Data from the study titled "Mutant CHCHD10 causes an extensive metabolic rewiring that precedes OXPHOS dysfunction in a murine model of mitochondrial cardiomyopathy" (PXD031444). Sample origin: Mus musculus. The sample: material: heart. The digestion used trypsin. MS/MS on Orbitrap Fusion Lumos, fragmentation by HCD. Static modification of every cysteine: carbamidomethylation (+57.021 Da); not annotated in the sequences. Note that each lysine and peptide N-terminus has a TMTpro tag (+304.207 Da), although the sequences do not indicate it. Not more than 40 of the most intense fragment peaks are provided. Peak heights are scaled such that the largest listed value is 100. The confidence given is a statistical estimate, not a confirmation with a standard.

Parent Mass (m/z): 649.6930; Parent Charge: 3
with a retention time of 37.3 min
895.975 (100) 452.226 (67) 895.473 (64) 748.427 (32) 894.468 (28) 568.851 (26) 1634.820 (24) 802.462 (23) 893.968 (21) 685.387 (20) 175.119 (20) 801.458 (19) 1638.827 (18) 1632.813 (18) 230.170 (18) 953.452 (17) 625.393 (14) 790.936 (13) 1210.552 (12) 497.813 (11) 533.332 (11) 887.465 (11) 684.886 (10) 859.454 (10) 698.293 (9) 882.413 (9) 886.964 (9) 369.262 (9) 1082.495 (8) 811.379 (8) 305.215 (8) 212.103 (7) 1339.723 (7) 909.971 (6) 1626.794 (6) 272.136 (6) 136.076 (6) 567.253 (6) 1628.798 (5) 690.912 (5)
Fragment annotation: {"y1": 175.119, "y3": 452.226, "y4": 567.253, "y5": 698.293, "y6": 811.379, "y7": 882.413, "y8": 953.452, "y9": 1082.495, "y10": 1210.552, "b1++": 369.262, "b3++": 497.813, "b4++": 533.332, "b5++": 568.851, "b6++": 625.393, "b7++": 690.912, "b8++": 748.427, "y2-NH3": 272.136, "immonium Y": 136.076, "whole tag": 305.215}
Best candidate: KQEAAIMDYNR
Confidence in the match: 99%
Monoisotopic mass: 1946.0541 Da; Mass error: +1.6 ppm; Explained intensity: 40%; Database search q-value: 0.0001; Species: Mus musculus; Neutral mass: 1946.057 Da; Residues the ladder does not order: Y9-N10